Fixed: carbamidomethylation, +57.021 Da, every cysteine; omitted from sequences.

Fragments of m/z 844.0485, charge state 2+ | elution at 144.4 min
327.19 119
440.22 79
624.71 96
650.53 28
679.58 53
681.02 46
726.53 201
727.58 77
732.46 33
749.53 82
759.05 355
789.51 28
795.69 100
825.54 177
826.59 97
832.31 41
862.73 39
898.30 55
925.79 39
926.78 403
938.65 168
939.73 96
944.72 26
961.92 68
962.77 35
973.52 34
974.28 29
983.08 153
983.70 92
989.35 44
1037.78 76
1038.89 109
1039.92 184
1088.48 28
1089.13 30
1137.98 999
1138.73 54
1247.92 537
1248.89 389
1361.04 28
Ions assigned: [(726.53, "y6"), (825.54, "y7"), (938.65, "y8"), (1037.78, "y9"), (1247.92, "y11"), (624.71, "y11 2+"), (1361.04, "y12"), (681.02, "y12 2+"), (327.19, "b3"), (440.22, "b4"), (650.53, "b6"), (749.53, "b7"), (862.73, "b8"), (961.92, "b9"), (732.46, "b7-NH3"), (944.72, "b9-NH3"), (727.58, "y6 iso1"), (826.59, "y7 iso1"), (939.73, "y8 iso1"), (962.77, "b9 iso1"), (1248.89, "y11 iso1")]
Candidate: INVLPIVLVPLIVER (fairly high, 90%)
PTMs: none
Chemical formula: C81H143N19O19
Share of listed intensity explained: 47%
Cleavages seen: 6 of 14
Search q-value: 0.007
Protein match: Uncharacterized protein (NWMN_0651, A0A0H3K7G8)
Protein's organism: Staphylococcus aureus
Cleavage: one end was not made by the enzyme

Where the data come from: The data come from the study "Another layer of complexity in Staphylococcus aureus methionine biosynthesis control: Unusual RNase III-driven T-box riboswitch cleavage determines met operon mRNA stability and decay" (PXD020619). The sample derives from Staphylococcus aureus subsp. aureus str. Newman. The peptides come from proteins digested with trypsin. Fragmentation = CID. Low-resolution MS/MS; allow 0.5 m/z on fragment masses.